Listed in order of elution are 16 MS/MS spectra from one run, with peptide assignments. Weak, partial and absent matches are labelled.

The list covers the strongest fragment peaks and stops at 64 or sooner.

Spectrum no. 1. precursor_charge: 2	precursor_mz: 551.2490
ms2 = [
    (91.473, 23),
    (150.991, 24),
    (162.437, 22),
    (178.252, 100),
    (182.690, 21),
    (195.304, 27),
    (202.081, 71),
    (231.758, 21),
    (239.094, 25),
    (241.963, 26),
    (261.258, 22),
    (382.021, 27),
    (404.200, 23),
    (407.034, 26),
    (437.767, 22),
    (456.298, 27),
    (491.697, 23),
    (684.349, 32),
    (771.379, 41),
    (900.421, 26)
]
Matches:
* SNESTANNHK | probable
Mass error: -1.1 ppm | Matched intensity: 27% | Neutral mass: 1100.483 Da
Labelled peaks:
  684.349 y6
  771.379 y7
  900.421 y8
  202.081 b2

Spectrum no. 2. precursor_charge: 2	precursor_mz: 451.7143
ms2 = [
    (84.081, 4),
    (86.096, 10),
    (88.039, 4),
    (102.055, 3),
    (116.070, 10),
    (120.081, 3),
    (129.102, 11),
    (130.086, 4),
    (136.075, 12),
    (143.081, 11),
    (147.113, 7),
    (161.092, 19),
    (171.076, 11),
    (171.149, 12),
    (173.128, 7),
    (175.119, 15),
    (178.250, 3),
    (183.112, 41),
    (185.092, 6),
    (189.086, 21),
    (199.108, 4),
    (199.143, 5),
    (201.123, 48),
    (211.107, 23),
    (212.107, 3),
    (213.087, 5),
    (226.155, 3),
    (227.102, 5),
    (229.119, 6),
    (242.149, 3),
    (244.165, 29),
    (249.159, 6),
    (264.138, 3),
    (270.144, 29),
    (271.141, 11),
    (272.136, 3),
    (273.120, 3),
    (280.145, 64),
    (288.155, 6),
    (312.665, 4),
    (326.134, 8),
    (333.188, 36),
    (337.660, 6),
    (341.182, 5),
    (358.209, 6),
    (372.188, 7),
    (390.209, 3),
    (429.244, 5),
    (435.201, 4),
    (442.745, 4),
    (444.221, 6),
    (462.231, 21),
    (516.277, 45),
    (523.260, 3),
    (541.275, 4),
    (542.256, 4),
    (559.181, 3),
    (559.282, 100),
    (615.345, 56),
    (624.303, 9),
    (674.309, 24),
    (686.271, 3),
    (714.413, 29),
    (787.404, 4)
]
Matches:
* EVDPEGTR | confident
Mass error: -0.1 ppm | Matched intensity: 46% | Neutral mass: 901.414 Da
Labelled peaks:
  175.119 y1
  333.188 y3
  462.231 y4
  559.282 y5
  280.145 y5^2
  674.309 y6
  337.660 y6^2
  229.119 b2
  444.221 y4-18
  541.275 y5-18
  542.256 y5-17
  271.141 y5-18^2
  211.107 b2-18
  326.134 b3-18
  102.055 a1
  201.123 a2
  185.092 int. DP-28
  199.108 int. PE-28
  213.087 int. DP
  227.102 int. PE
  88.039 immonium D
Further peaks fit a co-eluting peptide: STVVSANPK (2+), giving y1 147.113, b2 189.086, y2 244.165, b3 288.155, y3 358.209, y4 429.244, y5 516.277, y6 615.345, y7 714.413

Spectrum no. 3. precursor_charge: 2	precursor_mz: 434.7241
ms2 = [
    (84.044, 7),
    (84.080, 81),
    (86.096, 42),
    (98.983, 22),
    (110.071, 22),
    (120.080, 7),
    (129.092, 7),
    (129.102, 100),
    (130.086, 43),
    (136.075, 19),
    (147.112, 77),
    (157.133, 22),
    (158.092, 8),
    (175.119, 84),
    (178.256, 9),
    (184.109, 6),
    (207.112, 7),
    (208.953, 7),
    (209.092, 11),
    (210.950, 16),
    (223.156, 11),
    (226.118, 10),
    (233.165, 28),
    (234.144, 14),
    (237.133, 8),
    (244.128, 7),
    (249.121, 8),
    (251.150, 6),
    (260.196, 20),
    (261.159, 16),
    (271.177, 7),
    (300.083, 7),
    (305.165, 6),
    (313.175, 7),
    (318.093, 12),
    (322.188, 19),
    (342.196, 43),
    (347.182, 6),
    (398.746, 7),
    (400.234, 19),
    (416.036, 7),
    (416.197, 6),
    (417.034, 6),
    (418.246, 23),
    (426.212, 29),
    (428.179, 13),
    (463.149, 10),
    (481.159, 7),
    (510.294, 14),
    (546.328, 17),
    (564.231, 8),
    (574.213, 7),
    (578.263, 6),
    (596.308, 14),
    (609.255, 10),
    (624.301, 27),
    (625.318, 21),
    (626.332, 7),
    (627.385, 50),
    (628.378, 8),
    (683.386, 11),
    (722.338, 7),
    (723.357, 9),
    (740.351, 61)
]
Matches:
* KDDSYLK | confident
Mass error: -0.2 ppm | Matched intensity: 47% | Neutral mass: 867.434 Da
Labelled peaks:
  147.112 y1
  260.196 y2
  510.294 y4
  625.318 y5
  740.351 y6
  244.128 b2
  609.255 b5
  722.338 b6
  129.102 y1-18
  130.086 y1-17
  226.118 b2-18
  428.179 b4-18
  426.212 parent-17^2
  300.083 int. DDS-18
  318.093 int. DDS
  481.159 int. DDSY
  84.080 immonium K-17
  86.096 immonium L/I
  136.075 immonium Y

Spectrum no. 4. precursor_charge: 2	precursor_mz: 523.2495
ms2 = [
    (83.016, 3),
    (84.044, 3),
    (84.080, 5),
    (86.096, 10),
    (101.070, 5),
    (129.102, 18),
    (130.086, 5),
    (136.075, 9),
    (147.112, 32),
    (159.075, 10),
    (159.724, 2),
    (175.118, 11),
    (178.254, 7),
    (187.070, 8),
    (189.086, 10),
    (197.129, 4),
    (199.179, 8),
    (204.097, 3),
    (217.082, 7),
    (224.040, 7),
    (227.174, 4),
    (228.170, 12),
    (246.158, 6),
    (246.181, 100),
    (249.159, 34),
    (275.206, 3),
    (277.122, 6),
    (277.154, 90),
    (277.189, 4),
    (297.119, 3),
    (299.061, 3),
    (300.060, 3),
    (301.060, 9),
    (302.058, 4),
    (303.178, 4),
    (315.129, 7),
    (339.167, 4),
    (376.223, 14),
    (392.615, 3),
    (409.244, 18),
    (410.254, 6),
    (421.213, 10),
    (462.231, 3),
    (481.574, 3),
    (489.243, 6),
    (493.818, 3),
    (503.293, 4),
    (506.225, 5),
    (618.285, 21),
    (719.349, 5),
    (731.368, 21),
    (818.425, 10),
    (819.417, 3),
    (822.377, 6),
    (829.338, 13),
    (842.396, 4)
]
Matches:
* DAQIENEAR | confident
Mass error: +0.8 ppm | Matched intensity: 20% | Neutral mass: 1044.484 Da
Labelled peaks:
  175.118 y1
  246.158 y2
  489.243 y4
  618.285 y5
  731.368 y6
  187.070 b2
  315.129 b3
  842.396 y7-17
  421.213 y7-18^2
  297.119 b3-18
  159.075 a2
  84.044 immonium E-18
  86.096 immonium L/I
  101.070 immonium Q

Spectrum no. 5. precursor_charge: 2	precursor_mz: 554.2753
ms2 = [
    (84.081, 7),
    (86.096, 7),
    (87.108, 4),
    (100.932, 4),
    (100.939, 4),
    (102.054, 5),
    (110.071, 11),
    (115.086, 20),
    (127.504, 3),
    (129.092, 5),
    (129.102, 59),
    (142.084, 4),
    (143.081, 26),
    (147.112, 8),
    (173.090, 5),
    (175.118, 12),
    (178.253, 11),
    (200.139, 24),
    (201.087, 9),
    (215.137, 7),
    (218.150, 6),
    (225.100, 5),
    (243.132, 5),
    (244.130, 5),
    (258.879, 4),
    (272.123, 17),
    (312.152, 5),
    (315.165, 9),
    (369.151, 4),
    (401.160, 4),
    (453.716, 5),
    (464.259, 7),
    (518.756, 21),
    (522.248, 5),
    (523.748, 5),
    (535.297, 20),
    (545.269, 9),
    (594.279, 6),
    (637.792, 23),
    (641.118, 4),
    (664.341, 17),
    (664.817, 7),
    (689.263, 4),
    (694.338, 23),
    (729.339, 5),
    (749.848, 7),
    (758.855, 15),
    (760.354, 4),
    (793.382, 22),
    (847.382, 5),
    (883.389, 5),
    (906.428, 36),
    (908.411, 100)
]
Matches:
* AKDEEAAFAR | confident
Mass error: +0.4 ppm | Matched intensity: 41% | Neutral mass: 1106.536 Da
Labelled peaks:
  175.118 y1
  464.259 y4
  535.297 y5
  664.341 y6
  793.382 y7
  908.411 y8
  518.756 y9^2
  200.139 b2
  315.165 b3
  545.269 parent-18^2
  272.123 int. EAA
  84.081 immonium K-17
  102.054 immonium E

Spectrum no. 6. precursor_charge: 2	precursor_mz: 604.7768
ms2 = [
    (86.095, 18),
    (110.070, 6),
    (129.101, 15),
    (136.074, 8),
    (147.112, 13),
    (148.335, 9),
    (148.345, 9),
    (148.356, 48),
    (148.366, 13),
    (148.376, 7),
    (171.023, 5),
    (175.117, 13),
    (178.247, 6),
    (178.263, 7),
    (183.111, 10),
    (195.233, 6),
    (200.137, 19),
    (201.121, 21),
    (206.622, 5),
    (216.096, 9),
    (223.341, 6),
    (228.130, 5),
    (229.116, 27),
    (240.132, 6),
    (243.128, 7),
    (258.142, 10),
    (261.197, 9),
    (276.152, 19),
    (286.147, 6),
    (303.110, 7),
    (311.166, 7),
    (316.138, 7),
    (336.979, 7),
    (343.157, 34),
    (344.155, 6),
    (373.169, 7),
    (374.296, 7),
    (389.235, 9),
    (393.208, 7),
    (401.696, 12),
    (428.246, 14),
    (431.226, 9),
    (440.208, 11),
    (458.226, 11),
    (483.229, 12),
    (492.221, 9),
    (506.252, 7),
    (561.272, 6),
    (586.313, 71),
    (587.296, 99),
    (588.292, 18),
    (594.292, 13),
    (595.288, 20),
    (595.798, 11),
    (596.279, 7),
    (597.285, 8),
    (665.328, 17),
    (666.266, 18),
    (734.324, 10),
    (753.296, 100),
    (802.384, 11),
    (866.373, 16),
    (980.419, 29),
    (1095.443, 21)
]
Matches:
* LDNISC[+71.0371]TDEK | probable
Neutral mass: 1207.539 Da
Labelled peaks:
  147.112 y1
  276.152 y2
  492.221 y4
  666.266 y5
  753.296 y6
  866.373 y7
  980.419 y8
  1095.443 y9
  229.116 b2
  343.157 b3
  129.101 y1-18
  258.142 y2-18
  373.169 y3-18
  201.121 a2
  86.095 immonium L/I

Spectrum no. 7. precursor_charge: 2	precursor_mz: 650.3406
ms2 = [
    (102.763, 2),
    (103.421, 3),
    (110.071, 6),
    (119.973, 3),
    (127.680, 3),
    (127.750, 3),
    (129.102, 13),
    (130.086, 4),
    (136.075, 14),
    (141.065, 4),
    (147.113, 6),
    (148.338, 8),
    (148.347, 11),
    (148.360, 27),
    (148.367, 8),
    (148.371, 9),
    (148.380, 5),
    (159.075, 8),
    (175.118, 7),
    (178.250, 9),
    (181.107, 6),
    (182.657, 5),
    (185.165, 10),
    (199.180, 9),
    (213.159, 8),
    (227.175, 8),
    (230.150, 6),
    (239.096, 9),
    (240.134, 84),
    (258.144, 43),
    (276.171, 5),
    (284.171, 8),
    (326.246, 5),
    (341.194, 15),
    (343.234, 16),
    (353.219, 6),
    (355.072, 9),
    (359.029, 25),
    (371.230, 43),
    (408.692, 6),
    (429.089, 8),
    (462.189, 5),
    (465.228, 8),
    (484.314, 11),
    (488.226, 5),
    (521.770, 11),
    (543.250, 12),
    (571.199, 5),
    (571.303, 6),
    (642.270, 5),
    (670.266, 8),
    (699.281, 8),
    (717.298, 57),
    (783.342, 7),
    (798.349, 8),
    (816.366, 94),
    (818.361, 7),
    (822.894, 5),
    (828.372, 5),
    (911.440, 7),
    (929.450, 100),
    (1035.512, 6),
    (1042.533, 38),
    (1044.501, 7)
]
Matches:
* GTVIIVC[+71.0371]SDGHK | probable
Neutral mass: 1298.667 Da
Labelled peaks:
  147.113 y1
  284.171 y2
  341.194 y3
  543.250 y5
  717.298 y6
  816.366 y7
  408.692 y7^2
  929.450 y8
  465.228 y8^2
  1042.533 y9
  521.770 y9^2
  571.303 y10^2
  159.075 b2
  258.144 b3
  371.230 b4
  484.314 b5
  129.102 y1-18
  130.086 y1-17
  699.281 y6-18
  798.349 y7-18
  911.440 y8-18
  141.065 b2-18
  240.134 b3-18
  353.219 b4-18
  230.150 a3
  343.234 a4
  185.165 int. VI-28
  199.180 int. II-28
  213.159 int. VI
  227.175 int. II
  326.246 int. VII
  110.071 immonium H

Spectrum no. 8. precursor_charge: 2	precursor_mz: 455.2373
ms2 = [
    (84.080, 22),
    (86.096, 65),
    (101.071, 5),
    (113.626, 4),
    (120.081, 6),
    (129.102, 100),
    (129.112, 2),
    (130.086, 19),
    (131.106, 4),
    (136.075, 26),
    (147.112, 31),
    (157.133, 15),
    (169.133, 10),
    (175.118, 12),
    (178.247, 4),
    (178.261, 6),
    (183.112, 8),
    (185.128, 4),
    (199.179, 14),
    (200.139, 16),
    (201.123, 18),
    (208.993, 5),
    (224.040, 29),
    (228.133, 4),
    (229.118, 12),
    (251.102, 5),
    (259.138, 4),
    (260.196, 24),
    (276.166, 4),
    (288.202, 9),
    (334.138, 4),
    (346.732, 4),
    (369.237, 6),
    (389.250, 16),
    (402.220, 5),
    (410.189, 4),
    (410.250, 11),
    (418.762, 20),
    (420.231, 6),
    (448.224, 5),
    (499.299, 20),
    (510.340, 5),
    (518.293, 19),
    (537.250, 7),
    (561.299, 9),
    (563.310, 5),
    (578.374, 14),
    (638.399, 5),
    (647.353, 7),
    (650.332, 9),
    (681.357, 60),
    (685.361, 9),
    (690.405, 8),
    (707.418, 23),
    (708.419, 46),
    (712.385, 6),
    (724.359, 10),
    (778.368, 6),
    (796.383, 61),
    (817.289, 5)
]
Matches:
* IDYELTR | confident
Mass error: -0.3 ppm | Matched intensity: 34% | Neutral mass: 908.460 Da
Labelled peaks:
  175.118 y1
  276.166 y2
  389.250 y3
  518.293 y4
  681.357 y5
  796.383 y6
  229.118 b2
  259.138 y2-17
  778.368 y6-18
  201.123 a2
  86.096 immonium L/I
  129.112 immonium R
  136.075 immonium Y

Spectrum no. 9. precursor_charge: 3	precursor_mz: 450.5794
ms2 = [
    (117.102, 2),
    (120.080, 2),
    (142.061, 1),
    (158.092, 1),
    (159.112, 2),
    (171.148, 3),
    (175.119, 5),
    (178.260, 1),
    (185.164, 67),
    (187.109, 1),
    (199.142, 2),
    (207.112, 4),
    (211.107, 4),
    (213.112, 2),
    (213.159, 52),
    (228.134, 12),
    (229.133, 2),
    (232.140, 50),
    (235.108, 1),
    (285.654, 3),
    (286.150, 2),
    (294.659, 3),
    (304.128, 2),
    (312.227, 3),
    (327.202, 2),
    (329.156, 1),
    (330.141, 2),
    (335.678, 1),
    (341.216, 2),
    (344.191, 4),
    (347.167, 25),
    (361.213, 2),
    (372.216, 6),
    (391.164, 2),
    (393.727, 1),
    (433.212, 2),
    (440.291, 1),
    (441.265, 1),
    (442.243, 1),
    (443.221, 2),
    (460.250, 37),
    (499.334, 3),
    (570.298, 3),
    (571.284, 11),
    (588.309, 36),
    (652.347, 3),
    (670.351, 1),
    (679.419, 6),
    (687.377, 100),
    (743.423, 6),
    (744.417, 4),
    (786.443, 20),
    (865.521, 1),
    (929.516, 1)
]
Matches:
* VSSFSVPM[Oxidation]PVKR | probable
Mass error: -0.7 ppm | Matched intensity: 14% | Neutral mass: 1348.716 Da
Labelled peaks:
  175.119 y1
  499.334 y4
  743.423 y6
  372.216 y6^2
  929.516 y8
  187.109 b2
  588.309 b11^2
  158.092 y1-17
  679.419 y6-64
  865.521 y8-64
  159.112 a2
  120.080 immonium F

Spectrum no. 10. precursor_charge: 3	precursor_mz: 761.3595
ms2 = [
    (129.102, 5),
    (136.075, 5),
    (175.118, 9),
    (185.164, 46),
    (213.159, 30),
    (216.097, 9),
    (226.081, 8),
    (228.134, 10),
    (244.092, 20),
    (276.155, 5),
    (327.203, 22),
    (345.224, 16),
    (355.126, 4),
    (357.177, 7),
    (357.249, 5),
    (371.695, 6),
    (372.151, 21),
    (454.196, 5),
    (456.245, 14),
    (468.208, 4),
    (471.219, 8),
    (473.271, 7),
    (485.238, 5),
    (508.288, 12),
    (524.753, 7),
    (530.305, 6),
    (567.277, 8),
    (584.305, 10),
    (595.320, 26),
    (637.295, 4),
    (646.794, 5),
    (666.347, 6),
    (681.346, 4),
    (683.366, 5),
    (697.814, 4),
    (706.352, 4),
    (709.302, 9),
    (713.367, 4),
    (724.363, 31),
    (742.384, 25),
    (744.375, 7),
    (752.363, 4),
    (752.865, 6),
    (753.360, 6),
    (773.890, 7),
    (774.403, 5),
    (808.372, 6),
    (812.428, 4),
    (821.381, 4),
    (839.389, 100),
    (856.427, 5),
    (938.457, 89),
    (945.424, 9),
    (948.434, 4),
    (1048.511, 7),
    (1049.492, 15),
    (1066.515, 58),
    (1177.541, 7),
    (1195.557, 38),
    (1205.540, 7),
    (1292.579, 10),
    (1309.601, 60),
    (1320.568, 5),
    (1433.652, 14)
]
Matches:
* EFVKEDIYDGETNPDLQNR | possible
Neutral mass: 2281.057 Da
Labelled peaks:
  175.118 y1
  530.305 y4
  742.384 y6
  371.695 y6^2
  856.427 y7
  945.424 y16-17^2
  357.177 int. DLQ
  471.219 int. DLQN
  136.075 immonium Y

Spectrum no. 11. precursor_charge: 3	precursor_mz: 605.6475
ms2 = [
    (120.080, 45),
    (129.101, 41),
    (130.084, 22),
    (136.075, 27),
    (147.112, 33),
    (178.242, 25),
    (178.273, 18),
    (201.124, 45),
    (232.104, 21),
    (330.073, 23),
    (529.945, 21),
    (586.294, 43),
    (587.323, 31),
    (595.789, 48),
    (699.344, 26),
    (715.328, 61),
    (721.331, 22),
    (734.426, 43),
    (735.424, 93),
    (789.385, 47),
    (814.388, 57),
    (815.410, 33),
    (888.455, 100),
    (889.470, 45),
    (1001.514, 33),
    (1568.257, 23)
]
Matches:
* DIKDENVIVDSHGFVK | probable
Mass error: -0.2 ppm | Matched intensity: 47% | Neutral mass: 1813.921 Da
Labelled peaks:
  147.112 y1
  587.323 y5
  789.385 y7
  888.455 y8
  715.328 b6
  814.388 b7
  129.101 y1-18
  130.084 y1-17
  201.124 a2
  120.080 immonium F

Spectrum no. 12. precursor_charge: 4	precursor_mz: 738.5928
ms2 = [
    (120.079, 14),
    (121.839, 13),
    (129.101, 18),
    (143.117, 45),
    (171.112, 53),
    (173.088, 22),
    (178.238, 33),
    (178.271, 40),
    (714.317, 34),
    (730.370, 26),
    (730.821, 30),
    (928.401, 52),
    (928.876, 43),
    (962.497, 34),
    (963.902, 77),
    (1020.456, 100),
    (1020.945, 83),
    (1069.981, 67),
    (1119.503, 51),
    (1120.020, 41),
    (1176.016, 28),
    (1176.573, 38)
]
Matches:
* VAEDGELVVLAEEDNKSSEDKDTDESK | possible
Neutral mass: 2950.342 Da
Labelled peaks:
  928.401 y16^2
  963.902 y17^2
  1020.456 y18^2
  1069.981 y19^2
  1119.503 y20^2
  171.112 b2
  714.317 b7
  129.101 y1-18
  143.117 a2

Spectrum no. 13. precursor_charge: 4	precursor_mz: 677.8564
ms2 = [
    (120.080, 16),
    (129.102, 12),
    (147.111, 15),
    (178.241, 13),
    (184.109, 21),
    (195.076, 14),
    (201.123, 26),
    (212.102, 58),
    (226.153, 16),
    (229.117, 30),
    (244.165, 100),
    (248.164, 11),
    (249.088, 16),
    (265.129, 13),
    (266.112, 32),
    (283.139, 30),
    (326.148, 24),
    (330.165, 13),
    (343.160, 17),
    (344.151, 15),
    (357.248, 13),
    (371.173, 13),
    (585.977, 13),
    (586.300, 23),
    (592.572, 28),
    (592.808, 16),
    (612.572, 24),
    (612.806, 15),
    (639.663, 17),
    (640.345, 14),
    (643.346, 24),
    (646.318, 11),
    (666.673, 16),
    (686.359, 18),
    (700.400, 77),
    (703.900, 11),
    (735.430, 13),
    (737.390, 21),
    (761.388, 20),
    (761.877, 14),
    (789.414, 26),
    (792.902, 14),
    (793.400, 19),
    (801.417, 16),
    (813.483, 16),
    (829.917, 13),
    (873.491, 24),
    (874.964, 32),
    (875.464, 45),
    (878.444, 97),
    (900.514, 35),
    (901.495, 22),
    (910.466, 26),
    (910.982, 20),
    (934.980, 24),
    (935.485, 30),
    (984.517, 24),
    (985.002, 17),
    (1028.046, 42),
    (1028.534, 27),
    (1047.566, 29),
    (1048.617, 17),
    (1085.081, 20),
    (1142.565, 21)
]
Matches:
* LDNPTLSVLPHDFLRPQQEPYTK | probable
Mass error: -0.2 ppm | Matched intensity: 26% | Neutral mass: 2707.396 Da
Labelled peaks:
  147.111 y1
  248.164 y2
  761.388 y12^2
  829.917 y13^2
  878.444 y14^2
  934.980 y15^2
  984.517 y16^2
  1028.046 y17^2
  789.414 y20^3
  229.117 b2
  343.160 b3
  129.102 y1-18
  201.123 a2
  120.080 immonium F
  935.485 y15^2+i

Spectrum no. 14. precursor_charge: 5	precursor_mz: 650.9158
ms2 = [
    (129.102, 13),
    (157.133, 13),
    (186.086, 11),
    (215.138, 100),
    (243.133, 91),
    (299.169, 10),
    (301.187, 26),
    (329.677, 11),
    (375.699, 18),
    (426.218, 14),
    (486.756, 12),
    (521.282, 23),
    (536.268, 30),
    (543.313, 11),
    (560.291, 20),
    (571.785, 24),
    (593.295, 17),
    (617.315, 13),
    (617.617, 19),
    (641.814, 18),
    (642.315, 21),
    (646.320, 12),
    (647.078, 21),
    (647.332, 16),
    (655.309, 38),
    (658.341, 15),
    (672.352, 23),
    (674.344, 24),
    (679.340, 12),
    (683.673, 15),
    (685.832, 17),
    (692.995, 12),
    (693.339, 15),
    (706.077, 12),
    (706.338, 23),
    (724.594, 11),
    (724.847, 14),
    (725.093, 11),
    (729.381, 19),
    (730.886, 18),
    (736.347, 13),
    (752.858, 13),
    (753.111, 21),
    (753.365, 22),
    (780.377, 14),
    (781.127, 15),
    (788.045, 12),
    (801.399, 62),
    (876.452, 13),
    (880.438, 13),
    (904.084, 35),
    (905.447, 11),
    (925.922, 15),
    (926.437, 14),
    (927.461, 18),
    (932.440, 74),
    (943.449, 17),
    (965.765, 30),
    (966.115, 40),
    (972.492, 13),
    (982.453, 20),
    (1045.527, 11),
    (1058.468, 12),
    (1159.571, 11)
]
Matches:
* LELGQGQYHSIEHYALHDNIMEEIEGPK | probable
Mass error: +0.8 ppm | Matched intensity: 41% | Neutral mass: 3249.543 Da
Labelled peaks:
  301.187 y3
  543.313 y5
  672.352 y6
  801.399 y7
  932.440 y8
  1045.527 y9
  1159.571 y10
  706.338 y12^2
  788.045 y20^3
  904.084 y23^3
  965.765 y25^3
  243.133 b2
  129.102 y1-18
  571.785 y10-17^2
  215.138 a2
  299.169 int. LGQ

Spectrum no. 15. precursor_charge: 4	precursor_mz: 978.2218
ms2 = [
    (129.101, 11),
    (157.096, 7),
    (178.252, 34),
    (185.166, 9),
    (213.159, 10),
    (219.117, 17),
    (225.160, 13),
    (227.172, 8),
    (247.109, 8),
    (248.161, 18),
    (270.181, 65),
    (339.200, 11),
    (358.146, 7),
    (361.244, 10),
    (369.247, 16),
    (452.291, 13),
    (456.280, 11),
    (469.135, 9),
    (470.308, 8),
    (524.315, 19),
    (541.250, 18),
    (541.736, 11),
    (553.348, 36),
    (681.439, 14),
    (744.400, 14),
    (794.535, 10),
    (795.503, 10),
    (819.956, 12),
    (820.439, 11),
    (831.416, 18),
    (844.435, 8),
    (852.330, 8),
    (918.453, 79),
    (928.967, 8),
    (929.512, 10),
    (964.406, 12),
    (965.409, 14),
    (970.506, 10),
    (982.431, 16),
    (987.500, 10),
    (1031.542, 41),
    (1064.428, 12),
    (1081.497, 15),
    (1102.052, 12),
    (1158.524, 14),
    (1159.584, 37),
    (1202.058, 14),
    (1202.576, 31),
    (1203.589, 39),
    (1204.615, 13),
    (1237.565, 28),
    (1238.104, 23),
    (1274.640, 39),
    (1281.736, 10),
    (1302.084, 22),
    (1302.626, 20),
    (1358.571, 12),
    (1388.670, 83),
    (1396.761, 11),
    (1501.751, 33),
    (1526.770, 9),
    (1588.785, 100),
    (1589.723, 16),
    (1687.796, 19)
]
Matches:
* M[Oxidation]VYNEESIVLLEASNDDDAFLEDKDEDIKPIAPR | probable
Mass error: +1.7 ppm | Matched intensity: 18% | Neutral mass: 3908.858 Da
Labelled peaks:
  553.348 y5
  681.439 y6
  794.535 y7
  1281.736 y11
  1396.761 y12
  1202.058 y21^2
  1237.565 y22^2
  1302.084 y23^2
  247.109 b2
  982.431 b8
  1081.497 b9
  964.406 b8-18
  965.409 b8-17
  219.117 a2
Further peaks fit a co-eluting peptide: GVLVSLNDQISSGYYITK (2+), giving b2 157.096, y2 248.161, b3 270.181, y3 361.244, y6 744.400, y9 1031.542, y11 1274.640, y12 1388.670, y13 1501.751, y14 1588.785

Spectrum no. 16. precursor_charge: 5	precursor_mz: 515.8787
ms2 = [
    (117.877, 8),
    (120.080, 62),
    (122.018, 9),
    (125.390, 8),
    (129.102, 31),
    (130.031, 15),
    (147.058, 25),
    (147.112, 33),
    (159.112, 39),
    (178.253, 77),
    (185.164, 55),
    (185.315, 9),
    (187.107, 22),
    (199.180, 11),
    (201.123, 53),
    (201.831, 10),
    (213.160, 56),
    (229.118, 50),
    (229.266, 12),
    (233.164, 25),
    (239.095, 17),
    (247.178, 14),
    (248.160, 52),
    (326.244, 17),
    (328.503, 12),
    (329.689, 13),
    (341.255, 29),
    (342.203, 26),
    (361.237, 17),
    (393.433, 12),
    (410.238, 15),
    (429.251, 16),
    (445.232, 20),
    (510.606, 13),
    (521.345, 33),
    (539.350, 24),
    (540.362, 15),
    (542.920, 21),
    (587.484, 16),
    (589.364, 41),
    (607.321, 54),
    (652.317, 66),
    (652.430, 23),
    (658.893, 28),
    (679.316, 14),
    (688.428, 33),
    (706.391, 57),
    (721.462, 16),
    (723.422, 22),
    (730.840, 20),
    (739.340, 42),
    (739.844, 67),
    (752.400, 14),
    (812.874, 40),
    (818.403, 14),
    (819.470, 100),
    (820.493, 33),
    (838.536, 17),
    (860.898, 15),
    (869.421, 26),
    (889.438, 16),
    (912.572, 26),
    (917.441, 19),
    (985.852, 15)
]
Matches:
* KVLPTLSVLFC[+71.0371]GEIDHFKNDTK | probable
Neutral mass: 2574.357 Da
Labelled peaks:
  147.112 y1
  248.160 y2
  752.400 y6
  889.438 y7
  445.232 y7^2
  652.317 y11^2
  739.340 y12^2
  812.874 y13^2
  869.421 y14^2
  341.255 b3
  539.350 b5
  652.430 b6
  838.536 b8
  129.102 y1-18
  730.840 y12-17^2
  860.898 y14-17^2
  521.345 b5-18
  721.462 b7-18
  361.237 b7-18^2
  120.080 immonium F
  739.844 y12^2+i

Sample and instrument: Experimental condition: organism: Saccharomyces cerevisiae. Enzyme: trypsin. Spectra were acquired by HCD fragmentation.